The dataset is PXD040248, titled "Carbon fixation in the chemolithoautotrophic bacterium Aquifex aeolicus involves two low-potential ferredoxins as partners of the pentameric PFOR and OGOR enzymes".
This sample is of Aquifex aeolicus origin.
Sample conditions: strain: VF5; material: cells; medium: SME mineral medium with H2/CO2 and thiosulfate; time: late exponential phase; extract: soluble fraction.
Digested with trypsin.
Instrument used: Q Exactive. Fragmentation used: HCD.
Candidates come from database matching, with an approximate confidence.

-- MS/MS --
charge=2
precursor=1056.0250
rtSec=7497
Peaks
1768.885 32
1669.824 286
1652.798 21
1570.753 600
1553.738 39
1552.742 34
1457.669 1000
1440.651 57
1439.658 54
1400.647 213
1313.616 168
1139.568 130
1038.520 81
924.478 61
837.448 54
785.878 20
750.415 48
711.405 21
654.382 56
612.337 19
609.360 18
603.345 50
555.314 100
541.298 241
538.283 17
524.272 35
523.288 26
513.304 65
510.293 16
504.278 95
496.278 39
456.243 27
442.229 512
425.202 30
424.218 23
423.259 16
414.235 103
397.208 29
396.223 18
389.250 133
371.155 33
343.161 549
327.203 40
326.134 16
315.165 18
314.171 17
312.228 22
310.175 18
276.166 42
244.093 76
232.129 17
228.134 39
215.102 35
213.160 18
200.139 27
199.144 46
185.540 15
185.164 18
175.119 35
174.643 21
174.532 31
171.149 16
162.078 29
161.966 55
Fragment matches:
m/z 175.119: y1 +R
m/z 276.166: y2 +T
m/z 389.250: y3 +L
m/z 504.278: y4 +D
m/z 603.345: y5 +V
m/z 750.415: y6 +F
m/z 837.448: y7 +S
m/z 924.478: y8 +S
m/z 1038.520: y9 +N
m/z 1139.568: y10 +T
m/z 1313.616: y11 +C[Propionamide]
m/z 1400.647: y12 +S
m/z 1457.669: y13 +G
m/z 1570.753: y14 +I
m/z 785.878: y14²⁺
m/z 1669.824: y15 +V
m/z 1768.885: y16 +V
m/z 215.102: b2 +VD
m/z 343.161: b3 +Q
m/z 442.229: b4 +V
m/z 541.298: b5 +V
m/z 654.382: b6 +I
m/z 711.405: b7 +G
m/z 1439.658: y13-H2O
m/z 1440.651: y13-NH3
m/z 1552.742: y14-H2O
m/z 1553.738: y14-NH3
m/z 1652.798: y15-NH3
m/z 326.134: b3-NH3
m/z 424.218: b4-H2O
m/z 425.202: b4-NH3
m/z 523.288: b5-H2O
m/z 524.272: b5-NH3
m/z 315.165: a3
m/z 414.235: a4
m/z 513.304: a5
m/z 171.149: int(VV-CO)
m/z 185.164: int(VI-CO)
m/z 199.144: int(VV)
m/z 200.139: int(QV-CO)
m/z 213.160: int(VI)
m/z 228.134: int(QV)
m/z 244.093: int(DQ)
m/z 312.228: int(VVI)
m/z 327.203: int(QVV)
Candidate: VDQVVIGSC[Propionamide]TNSSFVDLTR (confidence 90%)
Elemental formula: C89H147N25O32S | Theoretical neutral mass: 2110.0365 Da | Error: -0.5 ppm | Intensity explained: 91% | Cleavages seen: 17 of 18 | Organism: Aquifex aeolicus | Neutral mass: 2110.035 Da